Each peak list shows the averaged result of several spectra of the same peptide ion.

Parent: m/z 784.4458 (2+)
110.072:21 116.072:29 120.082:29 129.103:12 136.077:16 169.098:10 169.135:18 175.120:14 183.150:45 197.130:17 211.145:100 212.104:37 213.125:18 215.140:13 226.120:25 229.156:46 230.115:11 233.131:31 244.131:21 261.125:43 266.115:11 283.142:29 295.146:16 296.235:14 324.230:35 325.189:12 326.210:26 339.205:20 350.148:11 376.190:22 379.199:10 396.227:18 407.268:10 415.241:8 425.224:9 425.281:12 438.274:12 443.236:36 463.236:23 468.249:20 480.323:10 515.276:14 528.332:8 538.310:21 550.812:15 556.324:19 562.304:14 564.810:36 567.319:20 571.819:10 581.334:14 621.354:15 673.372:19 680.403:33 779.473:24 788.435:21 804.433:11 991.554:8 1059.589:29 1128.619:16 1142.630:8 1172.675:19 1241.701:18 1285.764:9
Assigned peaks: 1059.589 -> y9, 1172.675 -> y10 +L, 1285.764 -> y11 +L, 212.104 -> b2 +NP, 283.142 -> b3 +A, 396.227 -> b4 +L, 129.103 -> y1-H2O, 266.115 -> b3-NH3, 379.199 -> b4-NH3
Interpretation: NPALLGETLWNVIK
P(correct): 90%
Runners-up: none
Modified residues: none | Share of listed intensity explained: 13% | Backbone bonds with an ion: 4 of 13 | Stretches of unproven order: N1-P2, G6-K14

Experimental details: Species sampled: Escherichia coli. The fragments were produced by HCD.